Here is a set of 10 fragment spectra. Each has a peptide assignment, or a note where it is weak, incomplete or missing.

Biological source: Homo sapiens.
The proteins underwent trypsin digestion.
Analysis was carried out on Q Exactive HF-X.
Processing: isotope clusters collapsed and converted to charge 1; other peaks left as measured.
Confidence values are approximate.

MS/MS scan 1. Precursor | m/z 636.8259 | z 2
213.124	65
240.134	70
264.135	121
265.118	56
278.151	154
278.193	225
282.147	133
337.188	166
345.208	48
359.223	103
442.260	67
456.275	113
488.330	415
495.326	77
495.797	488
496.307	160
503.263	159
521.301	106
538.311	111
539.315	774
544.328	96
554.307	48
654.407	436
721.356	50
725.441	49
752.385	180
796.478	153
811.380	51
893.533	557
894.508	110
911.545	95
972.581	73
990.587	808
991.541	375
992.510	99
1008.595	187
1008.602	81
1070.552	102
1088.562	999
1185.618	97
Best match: SPPPAAPS[Phospho]PLPR[Label:13C(6)] (prob. 0.99)
Fragment annotation:
213.124	65	unassigned
240.134	70	int(PAA)
264.135	121	b3-H2O+
265.118	56	unassigned
278.151	154	unassigned
278.193	225	y2+
282.147	133	b3+
337.188	166	int(PPAA)
345.208	48	unassigned
359.223	103	unassigned
442.260	67	unassigned
456.275	113	unassigned
488.330	415	y4+
495.326	77	unassigned
495.797	488	y10-H3PO4++
496.307	160	unassigned
503.263	159	b6-H2O+
521.301	106	unassigned
538.311	111	unassigned
539.315	774	unassigned
544.328	96	y11-H3PO4++
554.307	48	unassigned
654.407	436	y6-H3PO4+
721.356	50	unassigned
725.441	49	y7-H3PO4+
752.385	180	y6+
796.478	153	y8-H3PO4+
811.380	51	unassigned
893.533	557	y9-H3PO4+
894.508	110	unassigned
911.545	95	unassigned
972.581	73	unassigned
990.587	808	y10-H3PO4+
991.541	375	unassigned
992.510	99	unassigned
1008.595	187	unassigned
1008.602	81	unassigned
1070.552	102	y10-H2O+
1088.562	999	y10+
1185.618	97	y11+

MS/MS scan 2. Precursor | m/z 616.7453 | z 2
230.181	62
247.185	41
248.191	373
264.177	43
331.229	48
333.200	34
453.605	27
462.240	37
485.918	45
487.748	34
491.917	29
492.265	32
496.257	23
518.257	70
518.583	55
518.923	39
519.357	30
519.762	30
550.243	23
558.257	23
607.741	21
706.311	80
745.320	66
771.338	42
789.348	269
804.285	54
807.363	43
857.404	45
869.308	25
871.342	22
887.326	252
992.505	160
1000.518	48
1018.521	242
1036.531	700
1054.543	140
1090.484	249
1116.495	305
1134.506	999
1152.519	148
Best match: R[Label:13C(6)]TS[Phospho]EEDT[Phospho]PK[Label:2H(4)] (prob. 0.95)
Fragment annotation:
230.181	62	y2-H2O+
247.185	41	unassigned
248.191	373	y2+
264.177	43	b2+
331.229	48	y3-H3PO4+
333.200	34	b3-H3PO4+
453.605	27	unassigned
462.240	37	b4-H3PO4+
485.918	45	unassigned
487.748	34	unassigned
491.917	29	unassigned
492.265	32	unassigned
496.257	23	unassigned
518.257	70	unassigned
518.583	55	unassigned
518.923	39	unassigned
519.357	30	unassigned
519.762	30	unassigned
550.243	23	unassigned
558.257	23	unassigned
607.741	21	precursor-H2O++
706.311	80	b6-H3PO4+
745.320	66	unassigned
771.338	42	unassigned
789.348	269	unassigned
804.285	54	b6+
807.363	43	unassigned
857.404	45	unassigned
869.308	25	unassigned
871.342	22	y7-H3PO4+
887.326	252	b7-H3PO4+
992.505	160	unassigned
1000.518	48	unassigned
1018.521	242	unassigned
1036.531	700	unassigned
1054.543	140	unassigned
1090.484	249	unassigned
1116.495	305	unassigned
1134.506	999	unassigned
1152.519	148	unassigned

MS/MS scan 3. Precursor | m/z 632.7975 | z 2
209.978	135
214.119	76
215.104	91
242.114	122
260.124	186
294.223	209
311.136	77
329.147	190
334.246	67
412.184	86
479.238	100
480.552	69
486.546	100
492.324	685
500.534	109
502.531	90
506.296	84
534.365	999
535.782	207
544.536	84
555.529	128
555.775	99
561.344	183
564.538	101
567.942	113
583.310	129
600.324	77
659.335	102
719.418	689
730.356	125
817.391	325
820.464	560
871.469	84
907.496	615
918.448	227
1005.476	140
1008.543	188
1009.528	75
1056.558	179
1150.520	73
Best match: SATSTSAS[Phospho]PTLR[Label:13C(6)] (prob. 0.99)
Fragment annotation:
209.978	135	unassigned
214.119	76	unassigned
215.104	91	unassigned
242.114	122	b3-H2O+
260.124	186	b3+
294.223	209	y2+
311.136	77	unassigned
329.147	190	b4-H2O+
334.246	67	unassigned
412.184	86	unassigned
479.238	100	unassigned
480.552	69	unassigned
486.546	100	unassigned
492.324	685	y4+
500.534	109	unassigned
502.531	90	unassigned
506.296	84	unassigned
534.365	999	unassigned
535.782	207	unassigned
544.536	84	unassigned
555.529	128	unassigned
555.775	99	unassigned
561.344	183	y5-H3PO4+
564.538	101	unassigned
567.942	113	unassigned
583.310	129	unassigned
600.324	77	unassigned
659.335	102	y5+
719.418	689	y7-H3PO4+
730.356	125	y6+
817.391	325	y7+
820.464	560	y8-H3PO4+
871.469	84	unassigned
907.496	615	y9-H3PO4+
918.448	227	y8+
1005.476	140	y9+
1008.543	188	y10-H3PO4+
1009.528	75	unassigned
1056.558	179	unassigned
1150.520	73	unassigned

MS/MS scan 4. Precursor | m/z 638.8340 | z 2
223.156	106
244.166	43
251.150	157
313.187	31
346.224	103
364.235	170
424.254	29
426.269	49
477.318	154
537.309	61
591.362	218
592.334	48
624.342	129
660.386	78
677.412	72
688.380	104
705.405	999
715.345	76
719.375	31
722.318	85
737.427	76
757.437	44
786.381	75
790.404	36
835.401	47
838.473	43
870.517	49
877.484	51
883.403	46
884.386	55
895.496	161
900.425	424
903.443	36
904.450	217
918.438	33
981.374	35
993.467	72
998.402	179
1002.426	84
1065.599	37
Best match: LGLGTLSS[Phospho]SLSR[Label:13C(6)] (prob. 0.30) or LGLGTLSSSLS[Phospho]R[Label:13C(6)] (prob. 0.30) or LGLGTLSSS[Phospho]LSR[Label:13C(6)] (prob. 0.30) or LGLGTLS[Phospho]SSLSR[Label:13C(6)] (prob. 0.05)
These differ only in where the modification sits.
Fragment annotation (first sequence):
223.156	106	unassigned
244.166	43	unassigned
251.150	157	unassigned
313.187	31	unassigned
346.224	103	unassigned
364.235	170	y3-NH3+
424.254	29	b5-H2O+
426.269	49	unassigned
477.318	154	unassigned
537.309	61	y5-H3PO4+
591.362	218	unassigned
592.334	48	unassigned
624.342	129	y6-H3PO4+
660.386	78	unassigned
677.412	72	unassigned
688.380	104	unassigned
705.405	999	unassigned
715.345	76	unassigned
719.375	31	unassigned
722.318	85	y6+
737.427	76	y7-H3PO4+
757.437	44	unassigned
786.381	75	unassigned
790.404	36	unassigned
835.401	47	y7+
838.473	43	y8-H3PO4+
870.517	49	unassigned
877.484	51	unassigned
883.403	46	unassigned
884.386	55	unassigned
895.496	161	y9-H3PO4+
900.425	424	unassigned
903.443	36	unassigned
904.450	217	unassigned
918.438	33	y8-H2O+
981.374	35	unassigned
993.467	72	y9+
998.402	179	unassigned
1002.426	84	unassigned
1065.599	37	y11-H3PO4+

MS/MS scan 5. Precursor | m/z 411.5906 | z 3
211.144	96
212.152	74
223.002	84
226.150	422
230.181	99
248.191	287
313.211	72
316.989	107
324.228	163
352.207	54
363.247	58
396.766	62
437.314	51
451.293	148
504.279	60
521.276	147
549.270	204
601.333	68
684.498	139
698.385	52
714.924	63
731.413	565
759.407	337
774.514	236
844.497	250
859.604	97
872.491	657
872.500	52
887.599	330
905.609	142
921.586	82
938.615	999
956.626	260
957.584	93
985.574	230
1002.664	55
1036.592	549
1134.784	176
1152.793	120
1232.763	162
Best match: GR[Label:13C(6)]R[Label:13C(6)]S[Phospho]PILLPK[Label:2H(4)] (prob. 0.55)
Fragment annotation:
211.144	96	unassigned
212.152	74	unassigned
223.002	84	unassigned
226.150	422	b4-H3PO4++
230.181	99	y2-H2O+
248.191	287	y2+
313.211	72	unassigned
316.989	107	unassigned
324.228	163	int(PIL)
352.207	54	unassigned
363.247	58	unassigned
396.766	62	unassigned
437.314	51	int(PILL)
451.293	148	b4-H3PO4+
504.279	60	unassigned
521.276	147	a4+
549.270	204	b4+
601.333	68	unassigned
684.498	139	y6+
698.385	52	unassigned
714.924	63	unassigned
731.413	565	a6+
759.407	337	b6+
774.514	236	b7-H3PO4+
844.497	250	a7+
859.604	97	unassigned
872.491	657	b7+
872.500	52	unassigned
887.599	330	b8-H3PO4+
905.609	142	unassigned
921.586	82	unassigned
938.615	999	unassigned
956.626	260	unassigned
957.584	93	a8+
985.574	230	b8+
1002.664	55	unassigned
1036.592	549	unassigned
1134.784	176	unassigned
1152.793	120	unassigned
1232.763	162	precursor+

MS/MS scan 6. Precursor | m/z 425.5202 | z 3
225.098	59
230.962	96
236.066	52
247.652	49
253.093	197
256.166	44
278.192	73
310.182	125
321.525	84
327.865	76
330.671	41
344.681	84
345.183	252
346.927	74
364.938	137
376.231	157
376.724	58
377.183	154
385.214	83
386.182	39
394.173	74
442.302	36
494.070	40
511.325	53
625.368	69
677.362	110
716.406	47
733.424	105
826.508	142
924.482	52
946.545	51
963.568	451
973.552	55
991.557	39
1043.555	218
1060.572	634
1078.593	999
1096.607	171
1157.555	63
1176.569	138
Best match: DHK[Label:2H(4)]S[Phospho]NS[Phospho]K[Label:2H(4)]ER[Label:13C(6)] (prob. 0.90)
Fragment annotation:
225.098	59	a2+
230.962	96	unassigned
236.066	52	unassigned
247.652	49	unassigned
253.093	197	b2+
256.166	44	y4-H3PO4++
278.192	73	unassigned
310.182	125	y2+
321.525	84	unassigned
327.865	76	unassigned
330.671	41	unassigned
344.681	84	unassigned
345.183	252	unassigned
346.927	74	unassigned
364.938	137	unassigned
376.231	157	unassigned
376.724	58	unassigned
377.183	154	unassigned
385.214	83	b3+
386.182	39	unassigned
394.173	74	unassigned
442.302	36	y3+
494.070	40	unassigned
511.325	53	y4-H3PO4+
625.368	69	y5-H3PO4+
677.362	110	unassigned
716.406	47	unassigned
733.424	105	unassigned
826.508	142	unassigned
924.482	52	y7-H3PO4+
946.545	51	unassigned
963.568	451	unassigned
973.552	55	unassigned
991.557	39	unassigned
1043.555	218	unassigned
1060.572	634	unassigned
1078.593	999	unassigned
1096.607	171	unassigned
1157.555	63	unassigned
1176.569	138	unassigned

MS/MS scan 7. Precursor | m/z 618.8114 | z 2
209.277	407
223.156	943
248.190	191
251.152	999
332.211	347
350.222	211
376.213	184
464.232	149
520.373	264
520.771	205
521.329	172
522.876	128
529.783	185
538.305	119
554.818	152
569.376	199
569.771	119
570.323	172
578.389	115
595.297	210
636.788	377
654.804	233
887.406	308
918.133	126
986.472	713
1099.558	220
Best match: HLVYESDQNK[Label:2H(4)] (prob. 0.85)
Fragment annotation:
209.277	407	unassigned
223.156	943	a2+
248.190	191	unassigned
251.152	999	b2+
332.211	347	b3-H2O+
350.222	211	b3+
376.213	184	y3-NH3+
464.232	149	unassigned
520.373	264	unassigned
520.771	205	unassigned
521.329	172	unassigned
522.876	128	unassigned
529.783	185	unassigned
538.305	119	unassigned
554.818	152	unassigned
569.376	199	unassigned
569.771	119	unassigned
570.323	172	unassigned
578.389	115	unassigned
595.297	210	y5+
636.788	377	unassigned
654.804	233	unassigned
887.406	308	y7+
918.133	126	unassigned
986.472	713	y8+
1099.558	220	y9+

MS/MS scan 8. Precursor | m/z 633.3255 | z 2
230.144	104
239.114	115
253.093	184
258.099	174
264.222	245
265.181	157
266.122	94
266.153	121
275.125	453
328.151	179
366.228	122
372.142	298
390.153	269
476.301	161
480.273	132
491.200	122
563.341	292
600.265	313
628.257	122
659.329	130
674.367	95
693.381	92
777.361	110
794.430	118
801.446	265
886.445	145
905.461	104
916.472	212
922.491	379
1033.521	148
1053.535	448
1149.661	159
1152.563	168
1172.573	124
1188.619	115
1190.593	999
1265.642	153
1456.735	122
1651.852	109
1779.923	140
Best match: IGT[Phospho]LHTSPDLK[Label:2H(4)] (prob. 0.55)
Fragment annotation:
230.144	104	unassigned
239.114	115	unassigned
253.093	184	unassigned
258.099	174	unassigned
264.222	245	y2+
265.181	157	unassigned
266.122	94	unassigned
266.153	121	unassigned
275.125	453	unassigned
328.151	179	unassigned
366.228	122	unassigned
372.142	298	unassigned
390.153	269	unassigned
476.301	161	y4+
480.273	132	unassigned
491.200	122	unassigned
563.341	292	y5+
600.265	313	unassigned
628.257	122	unassigned
659.329	130	unassigned
674.367	95	unassigned
693.381	92	unassigned
777.361	110	unassigned
794.430	118	unassigned
801.446	265	y7+
886.445	145	unassigned
905.461	104	unassigned
916.472	212	unassigned
922.491	379	unassigned
1033.521	148	unassigned
1053.535	448	unassigned
1149.661	159	unassigned
1152.563	168	y10+
1172.573	124	unassigned
1188.619	115	unassigned
1190.593	999	unassigned
1265.642	153	precursor+
1456.735	122	unassigned
1651.852	109	unassigned
1779.923	140	unassigned

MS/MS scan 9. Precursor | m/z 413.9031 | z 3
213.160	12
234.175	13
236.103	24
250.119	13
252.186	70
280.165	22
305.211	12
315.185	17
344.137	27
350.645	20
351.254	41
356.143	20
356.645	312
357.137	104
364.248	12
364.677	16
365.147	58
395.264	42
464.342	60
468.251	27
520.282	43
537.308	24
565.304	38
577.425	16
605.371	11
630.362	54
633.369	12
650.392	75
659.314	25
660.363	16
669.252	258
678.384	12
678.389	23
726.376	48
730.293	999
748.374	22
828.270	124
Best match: K[Label:2H(4)]HES[Phospho]PLLVTK[Label:2H(4)] (prob. 0.90)
Fragment annotation:
213.160	12	unassigned
234.175	13	y2-H2O+
236.103	24	unassigned
250.119	13	unassigned
252.186	70	y2+
280.165	22	unassigned
305.211	12	unassigned
315.185	17	unassigned
344.137	27	unassigned
350.645	20	unassigned
351.254	41	y3+
356.143	20	unassigned
356.645	312	unassigned
357.137	104	unassigned
364.248	12	unassigned
364.677	16	unassigned
365.147	58	unassigned
395.264	42	unassigned
464.342	60	y4+
468.251	27	b4-H3PO4+
520.282	43	unassigned
537.308	24	unassigned
565.304	38	b5-H3PO4+
577.425	16	y5+
605.371	11	unassigned
630.362	54	unassigned
633.369	12	unassigned
650.392	75	unassigned
659.314	25	unassigned
660.363	16	unassigned
669.252	258	unassigned
678.384	12	unassigned
678.389	23	b6-H3PO4+
726.376	48	unassigned
730.293	999	unassigned
748.374	22	unassigned
828.270	124	unassigned

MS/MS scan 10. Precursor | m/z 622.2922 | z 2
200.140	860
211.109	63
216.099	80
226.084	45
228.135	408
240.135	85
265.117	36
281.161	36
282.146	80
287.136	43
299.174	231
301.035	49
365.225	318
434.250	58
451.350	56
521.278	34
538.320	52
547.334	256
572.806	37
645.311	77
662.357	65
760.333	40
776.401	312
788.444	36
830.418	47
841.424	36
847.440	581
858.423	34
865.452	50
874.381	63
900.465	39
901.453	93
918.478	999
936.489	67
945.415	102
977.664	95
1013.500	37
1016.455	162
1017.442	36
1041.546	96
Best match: NLAANDLS[Phospho]PSR[Label:13C(6)] (prob. 0.99)
Fragment annotation:
200.140	860	a2+
211.109	63	b2-NH3+
216.099	80	unassigned
226.084	45	unassigned
228.135	408	b2+
240.135	85	unassigned
265.117	36	unassigned
281.161	36	b3-H2O+
282.146	80	b3-NH3+
287.136	43	unassigned
299.174	231	b3+
301.035	49	unassigned
365.225	318	y3+
434.250	58	y4-H3PO4+
451.350	56	unassigned
521.278	34	unassigned
538.320	52	unassigned
547.334	256	y5-H3PO4+
572.806	37	unassigned
645.311	77	y5+
662.357	65	y6-H3PO4+
760.333	40	y6+
776.401	312	y7-H3PO4+
788.444	36	unassigned
830.418	47	unassigned
841.424	36	unassigned
847.440	581	y8-H3PO4+
858.423	34	unassigned
865.452	50	unassigned
874.381	63	y7+
900.465	39	unassigned
901.453	93	unassigned
918.478	999	y9-H3PO4+
936.489	67	unassigned
945.415	102	y8+
977.664	95	unassigned
1013.500	37	unassigned
1016.455	162	y9+
1017.442	36	unassigned
1041.546	96	unassigned